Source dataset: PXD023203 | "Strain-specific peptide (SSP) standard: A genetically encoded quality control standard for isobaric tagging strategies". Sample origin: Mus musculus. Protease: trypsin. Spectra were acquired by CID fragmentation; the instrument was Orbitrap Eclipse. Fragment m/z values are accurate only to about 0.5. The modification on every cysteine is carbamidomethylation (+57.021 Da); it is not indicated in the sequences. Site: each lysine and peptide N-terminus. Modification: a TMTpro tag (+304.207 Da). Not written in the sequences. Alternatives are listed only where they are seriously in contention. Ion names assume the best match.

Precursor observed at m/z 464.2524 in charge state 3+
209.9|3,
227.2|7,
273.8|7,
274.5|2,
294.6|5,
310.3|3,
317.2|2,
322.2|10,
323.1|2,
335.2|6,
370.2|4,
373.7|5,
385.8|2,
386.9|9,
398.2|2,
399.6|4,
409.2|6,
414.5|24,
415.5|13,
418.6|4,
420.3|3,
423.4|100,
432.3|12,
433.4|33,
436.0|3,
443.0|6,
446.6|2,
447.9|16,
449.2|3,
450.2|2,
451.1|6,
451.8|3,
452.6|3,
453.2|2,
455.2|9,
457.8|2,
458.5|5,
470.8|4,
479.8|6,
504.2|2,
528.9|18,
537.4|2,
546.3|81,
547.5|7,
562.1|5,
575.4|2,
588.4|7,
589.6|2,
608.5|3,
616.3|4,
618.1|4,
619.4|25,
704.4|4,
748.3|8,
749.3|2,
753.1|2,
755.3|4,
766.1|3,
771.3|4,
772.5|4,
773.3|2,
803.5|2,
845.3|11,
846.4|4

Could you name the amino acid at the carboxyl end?
Arginine [R].

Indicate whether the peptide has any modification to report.
No modification to report.

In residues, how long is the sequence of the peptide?
It contains 9 residues.

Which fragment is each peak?
y2 +CR at 335.2, y5 +GNI at 619.4, y6 +E at 748.3, y7 +P at 845.3, y7(2+) at 423.4, b1 +Q at 433.4, b2 +L at 546.3, b3(2+) +P at 322.2, b4(2+) +E at 386.9, b7(2+) +GNI at 528.9, b2 iso1 at 547.5, y6 iso1 at 749.3, y7 iso1 at 846.4

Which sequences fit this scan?
QLPEGNICR
Reliability: 99%

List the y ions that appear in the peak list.
y2, y5, y6 and y7.

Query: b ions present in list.
b1, b2, b3, b4 and b7.

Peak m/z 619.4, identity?
Peak m/z 619.4 -> y5: the last 5 residues (GNICR), charge 1+.